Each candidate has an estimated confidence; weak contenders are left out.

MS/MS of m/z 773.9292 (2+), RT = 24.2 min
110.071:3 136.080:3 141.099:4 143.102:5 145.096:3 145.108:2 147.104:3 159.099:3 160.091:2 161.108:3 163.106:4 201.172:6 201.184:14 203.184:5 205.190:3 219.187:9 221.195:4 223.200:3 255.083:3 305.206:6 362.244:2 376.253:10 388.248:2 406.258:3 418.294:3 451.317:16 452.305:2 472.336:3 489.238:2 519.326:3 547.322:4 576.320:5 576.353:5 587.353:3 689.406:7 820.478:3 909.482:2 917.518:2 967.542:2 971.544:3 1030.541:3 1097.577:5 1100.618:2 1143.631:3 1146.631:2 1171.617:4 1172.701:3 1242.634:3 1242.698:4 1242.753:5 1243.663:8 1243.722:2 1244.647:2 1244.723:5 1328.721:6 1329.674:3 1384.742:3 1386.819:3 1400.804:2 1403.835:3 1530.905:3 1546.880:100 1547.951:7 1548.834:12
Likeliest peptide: [iTRAQ8plex]-AAELMFEK[iTRAQ8plex] (confidence 90%)
Mods: an iTRAQ 8-plex tag on the N-terminus and an iTRAQ 8-plex tag on K8 | Molecular formula: C56[13C]14H115N15[15N]2O19S | Theoretical neutral mass: 1545.8686 Da | Explained intensity: 13% | Observed mass: 1545.844 Da
Peak labels: b1 376.253, y1 451.317, b3 576.320, b4 689.406, y5 971.544, y6 1100.618, y7 1171.617

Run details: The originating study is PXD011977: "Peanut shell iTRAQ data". Species of origin: Arachis hypogaea. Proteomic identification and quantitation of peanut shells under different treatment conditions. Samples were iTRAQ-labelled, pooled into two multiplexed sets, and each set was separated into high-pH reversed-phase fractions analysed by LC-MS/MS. Sample details: run type: fraction series; material: shell; extract: high-pH reversed-phase peptide fraction; itraq channels: mixed treatment conditions. The digestion used trypsin. Tandem mass spectra were obtained on TripleTOF 5600.